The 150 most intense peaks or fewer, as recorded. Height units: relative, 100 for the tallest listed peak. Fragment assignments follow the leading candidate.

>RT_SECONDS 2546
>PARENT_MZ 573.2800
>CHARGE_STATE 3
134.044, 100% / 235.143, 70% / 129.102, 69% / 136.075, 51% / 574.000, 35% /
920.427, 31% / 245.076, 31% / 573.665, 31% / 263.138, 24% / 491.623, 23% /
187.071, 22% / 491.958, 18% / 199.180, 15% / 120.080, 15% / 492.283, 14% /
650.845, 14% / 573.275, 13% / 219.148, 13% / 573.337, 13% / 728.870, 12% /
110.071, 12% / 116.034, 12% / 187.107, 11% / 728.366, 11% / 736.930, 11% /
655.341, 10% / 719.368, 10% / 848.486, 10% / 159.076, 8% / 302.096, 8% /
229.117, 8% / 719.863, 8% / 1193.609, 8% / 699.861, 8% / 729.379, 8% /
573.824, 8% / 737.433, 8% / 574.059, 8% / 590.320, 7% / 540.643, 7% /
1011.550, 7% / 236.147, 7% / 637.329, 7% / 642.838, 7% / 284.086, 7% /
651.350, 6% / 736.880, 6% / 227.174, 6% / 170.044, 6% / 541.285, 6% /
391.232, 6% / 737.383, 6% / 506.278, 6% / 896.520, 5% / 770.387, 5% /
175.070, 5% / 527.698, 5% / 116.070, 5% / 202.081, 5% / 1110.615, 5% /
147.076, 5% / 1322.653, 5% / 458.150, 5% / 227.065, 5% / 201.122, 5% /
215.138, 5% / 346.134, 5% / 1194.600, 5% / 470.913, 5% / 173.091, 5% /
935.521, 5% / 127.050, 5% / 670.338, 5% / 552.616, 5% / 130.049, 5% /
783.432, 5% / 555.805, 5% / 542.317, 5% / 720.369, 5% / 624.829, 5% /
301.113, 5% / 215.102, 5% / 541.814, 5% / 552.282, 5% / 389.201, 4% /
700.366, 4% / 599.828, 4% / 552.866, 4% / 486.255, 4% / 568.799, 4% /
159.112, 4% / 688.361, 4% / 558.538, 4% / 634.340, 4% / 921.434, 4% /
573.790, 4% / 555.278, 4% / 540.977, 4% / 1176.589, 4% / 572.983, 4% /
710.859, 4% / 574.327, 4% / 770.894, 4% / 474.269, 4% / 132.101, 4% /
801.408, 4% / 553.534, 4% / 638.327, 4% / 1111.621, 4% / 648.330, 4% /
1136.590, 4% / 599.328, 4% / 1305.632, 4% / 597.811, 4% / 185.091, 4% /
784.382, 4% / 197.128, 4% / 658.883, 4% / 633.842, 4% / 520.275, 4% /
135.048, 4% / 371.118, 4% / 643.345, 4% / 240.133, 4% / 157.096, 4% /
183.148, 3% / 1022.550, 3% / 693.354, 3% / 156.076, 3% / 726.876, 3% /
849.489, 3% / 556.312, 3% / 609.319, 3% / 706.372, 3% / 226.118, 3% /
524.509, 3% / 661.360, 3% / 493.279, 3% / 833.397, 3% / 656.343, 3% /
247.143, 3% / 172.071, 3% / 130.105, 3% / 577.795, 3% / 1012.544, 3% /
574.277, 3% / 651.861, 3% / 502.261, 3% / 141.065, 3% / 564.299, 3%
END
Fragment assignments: 134.04 [y1 +D], 263.14 [b2 +YV], 391.23 [b3 +K], 492.28 [b4 +T], 655.34 [b5 +Y], 783.43 [b6 +K], 896.52 [b7 +I], 1011.55 [b8 +D], 506.28 [b8^2], 1110.62 [b9 +V], 555.81 [b9^2], 599.33 [b10^2 +S], 642.84 [b11^2 +S], 699.86 [b12^2 +N], 728.37 [b13^2 +G], 116.03 [y1-18], 245.08 [y2-18], 302.10 [y3-18], 474.27 [b4-18], 637.33 [b5-18], 590.32 [b10-18^2], 633.84 [b11-18^2], 719.37 [b13-18^2], 784.38 [b14-17^2], 235.14 [a2], 573.28 [parent^3], 147.08 [int. SS-28], 159.08 [int. GE-28], 159.11 [int. VS-28], 172.07 [int. NG], 175.07 [int. SS], 187.07 [int. GE], 187.11 [int. VS], 201.12 [int. ID-28], 202.08 [int. SN], 215.10 [int. DV], 229.12 [int. ID], 301.11 [int. NGE], 346.13 [int. SSNG], 520.28 [int. YKID], 136.08 [Y immonium], 135.05 [y1+i], 236.15 [a2+i], 599.83 [b10^2+i], 634.34 [b11-18^2+i], 638.33 [b5-18+i], 643.35 [b11^2+i], 656.34 [b5+i], 700.37 [b12^2+i], 719.86 [b13-18^2+i], 720.37 [b13-18^2+2i], 728.87 [b13^2+i], 1111.62 [b9+i]
Possible peptides: {"YVKTYKIDVSSNGED": 0.99}
Chemical formula: C75H116N18O28
Precursor mass error: -1.4 ppm
Explained intensity: 47%
Cleavages seen: 13 of 14
Protein's organism: Homo sapiens

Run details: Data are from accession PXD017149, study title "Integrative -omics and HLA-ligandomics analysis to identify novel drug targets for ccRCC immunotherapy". The material is from Homo sapiens. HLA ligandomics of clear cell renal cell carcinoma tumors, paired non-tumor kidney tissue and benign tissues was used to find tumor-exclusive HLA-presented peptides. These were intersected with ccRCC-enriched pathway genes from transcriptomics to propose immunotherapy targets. Conditions of this sample: material: tumor tissue; clinical group: clear cell renal cell carcinoma; extract: HLA class II peptides (Tü39 and L243 immunoprecipitation). No protease was used to prepare these peptides. The spectra come from LTQ Orbitrap, and fragmentation was by HCD.